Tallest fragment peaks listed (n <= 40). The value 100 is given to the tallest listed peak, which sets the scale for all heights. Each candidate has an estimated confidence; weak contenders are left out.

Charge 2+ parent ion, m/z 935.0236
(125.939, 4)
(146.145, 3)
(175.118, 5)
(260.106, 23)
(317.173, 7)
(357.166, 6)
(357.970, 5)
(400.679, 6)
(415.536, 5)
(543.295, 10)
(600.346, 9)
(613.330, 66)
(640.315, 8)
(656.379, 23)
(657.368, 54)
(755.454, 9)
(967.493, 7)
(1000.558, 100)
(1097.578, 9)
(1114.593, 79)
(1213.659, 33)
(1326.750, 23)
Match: AVMQLLVNPFVGPLTNR [90%]
PTMs: none
Formula: C85H141N23O22S
Calculated mass: 1868.0342 Da
Mass error: -0.8 ppm
Explained intensity: 76%
From protein: Chromaffin granule amine transporter (SLC18A1, P54219)
Protein's organism: Homo sapiens
Assigned peaks:
  1000.558 y9
  1114.593 y10
  657.368 y6
  1213.659 y11
  1326.750 y12
  656.379 b6
  260.106 internal MQ
  543.295 b5
  1097.578 y10-NH3
  755.454 b7
  600.346 y5
  175.118 y1

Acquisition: Sampled organism(s): Homo sapiens. Protease for the digest: trypsin. Peptide fragmentation: HCD.